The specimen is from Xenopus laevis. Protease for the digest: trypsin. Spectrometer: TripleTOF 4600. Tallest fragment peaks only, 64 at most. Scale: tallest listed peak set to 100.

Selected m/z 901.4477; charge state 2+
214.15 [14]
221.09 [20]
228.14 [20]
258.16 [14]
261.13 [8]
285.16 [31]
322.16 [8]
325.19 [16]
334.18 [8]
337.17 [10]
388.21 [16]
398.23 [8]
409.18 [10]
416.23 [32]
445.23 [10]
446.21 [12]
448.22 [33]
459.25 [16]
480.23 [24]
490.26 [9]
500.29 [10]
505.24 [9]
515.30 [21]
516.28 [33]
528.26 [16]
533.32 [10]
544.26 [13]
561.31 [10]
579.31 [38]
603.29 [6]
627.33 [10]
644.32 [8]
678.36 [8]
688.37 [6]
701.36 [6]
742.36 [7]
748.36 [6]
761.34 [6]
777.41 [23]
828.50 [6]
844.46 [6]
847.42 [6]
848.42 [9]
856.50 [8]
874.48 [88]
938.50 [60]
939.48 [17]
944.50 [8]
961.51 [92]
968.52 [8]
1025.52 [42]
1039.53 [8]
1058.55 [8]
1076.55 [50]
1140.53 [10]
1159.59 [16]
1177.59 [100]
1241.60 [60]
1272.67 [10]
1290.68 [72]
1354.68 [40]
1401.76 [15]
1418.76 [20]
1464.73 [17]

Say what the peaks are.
{"322.16": "y2", "409.18": "y3", "480.23": "y4", "579.31": "y5", "678.36": "y6", "938.50": "y8", "1025.52": "y9", "1140.53": "y10", "1241.60": "y11", "1354.68": "y12", "221.09": "b2", "448.22": "b4", "561.31": "b5", "258.16": "y2-CH4SO", "416.23": "y4-CH4SO", "515.30": "y5-CH4SO", "1076.55": "y10-CH4SO", "1177.59": "y11-CH4SO", "1290.68": "y12-CH4SO", "1464.73": "y13-H2O", "285.16": "internal GVQ"}

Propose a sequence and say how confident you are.
YGVQLTDSPYVVASM[Oxidation]R
P(correct): 99%

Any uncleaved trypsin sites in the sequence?
Zero.

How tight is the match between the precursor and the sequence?
The m/z calculates to 901.4431, so the error is +5.1 ppm.